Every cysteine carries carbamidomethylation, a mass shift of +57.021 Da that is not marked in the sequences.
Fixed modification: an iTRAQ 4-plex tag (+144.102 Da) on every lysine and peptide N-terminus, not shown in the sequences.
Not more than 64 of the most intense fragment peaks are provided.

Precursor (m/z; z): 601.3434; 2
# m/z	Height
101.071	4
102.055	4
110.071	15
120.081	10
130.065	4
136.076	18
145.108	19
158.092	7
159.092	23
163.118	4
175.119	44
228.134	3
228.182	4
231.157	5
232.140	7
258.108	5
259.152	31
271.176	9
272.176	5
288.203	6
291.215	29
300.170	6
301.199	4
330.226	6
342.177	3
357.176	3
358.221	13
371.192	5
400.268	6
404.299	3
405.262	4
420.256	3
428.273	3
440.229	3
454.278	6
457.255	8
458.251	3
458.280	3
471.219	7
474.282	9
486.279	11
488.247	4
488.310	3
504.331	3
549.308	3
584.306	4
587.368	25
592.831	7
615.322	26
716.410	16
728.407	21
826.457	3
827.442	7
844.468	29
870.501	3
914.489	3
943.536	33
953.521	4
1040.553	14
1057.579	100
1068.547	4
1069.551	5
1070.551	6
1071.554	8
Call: NVQELWLR - 99%
Modifications: only the fixed ones | Chemical formula: C52[13C]3H88N15[15N]O14 | Calculated mass: 1200.6737 Da | Bond coverage: 7 of 7 | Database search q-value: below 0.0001 | Measured neutral mass: 1200.672 Da
Peaks accounted for: {"immonium Q": 101.071, "immonium E": 102.055, "tag ion": 145.108, "y1-NH3": 158.092, "immonium W": 159.092, "y1": 175.119, "internal VQ": 228.134, "a1": 231.157, "internal QE": 258.108, "b1": 259.152, "y2-NH3": 271.176, "internal LW-CO": 272.176, "y2": 288.203, "internal LW": 300.170, "a2": 330.226, "internal VQE": 357.176, "b2": 358.221, "internal QEL": 371.192, "y3-NH3": 457.255, "a3": 458.280, "y3": 474.282, "b3": 486.279, "y4": 587.368, "prec-NH3 2+": 592.831, "b4": 615.322, "y5": 716.410, "b5": 728.407, "y6-H2O": 826.457, "y6-NH3": 827.442, "y6": 844.468, "b6": 914.489, "y7": 943.536}

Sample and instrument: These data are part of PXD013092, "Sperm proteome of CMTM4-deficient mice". The sample was taken from Mus musculus. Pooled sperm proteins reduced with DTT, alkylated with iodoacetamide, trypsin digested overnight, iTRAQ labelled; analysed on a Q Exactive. The sample: material: sperm; itraq mix: Cmtm4 knockout and wild type. The proteins were cleaved with trypsin. Instrument of acquisition: Q Exactive.